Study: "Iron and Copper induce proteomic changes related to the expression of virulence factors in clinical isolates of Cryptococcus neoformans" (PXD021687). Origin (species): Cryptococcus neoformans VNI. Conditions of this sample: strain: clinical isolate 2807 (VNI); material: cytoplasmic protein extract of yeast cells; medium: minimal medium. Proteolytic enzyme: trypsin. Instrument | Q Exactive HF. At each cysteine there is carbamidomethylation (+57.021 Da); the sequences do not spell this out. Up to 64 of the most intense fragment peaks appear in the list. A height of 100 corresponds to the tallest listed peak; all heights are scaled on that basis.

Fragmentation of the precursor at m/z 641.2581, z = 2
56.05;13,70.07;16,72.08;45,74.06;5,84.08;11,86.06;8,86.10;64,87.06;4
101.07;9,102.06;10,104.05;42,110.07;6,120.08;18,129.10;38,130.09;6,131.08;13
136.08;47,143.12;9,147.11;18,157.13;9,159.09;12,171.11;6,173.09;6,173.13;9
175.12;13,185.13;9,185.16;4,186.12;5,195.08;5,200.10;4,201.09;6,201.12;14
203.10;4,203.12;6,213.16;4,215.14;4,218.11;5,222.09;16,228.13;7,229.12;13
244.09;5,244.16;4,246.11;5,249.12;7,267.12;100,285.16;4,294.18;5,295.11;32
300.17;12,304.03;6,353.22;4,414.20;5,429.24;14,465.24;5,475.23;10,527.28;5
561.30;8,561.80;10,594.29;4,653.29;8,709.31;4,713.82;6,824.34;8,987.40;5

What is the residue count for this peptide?
10 residues.

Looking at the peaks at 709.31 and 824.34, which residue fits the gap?
A difference of 115.03 is observed; it matches aspartate (D), residue mass 115.03.

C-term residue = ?
It is lysine (K).

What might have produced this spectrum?
MYYDDEGNFK 99%

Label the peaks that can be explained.
* 84.08 = immonium K-17
* 87.06 = immonium N
* 102.06 = immonium E
* 104.05 = immonium M
* 120.08 = immonium F
* 129.10 = y1-18
* 130.09 = y1-17
* 136.08 = immonium Y
* 147.11 = y1
* 267.12 = a2
* 294.18 = y2
* 295.11 = b2
* 465.24 = y4
* 594.29 = y5
* 709.31 = y6
* 824.34 = y7
* 987.40 = y8

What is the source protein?
HIV Tat-specific factor 1 (CNAG_06670, J9VW93), residues 188 to 197.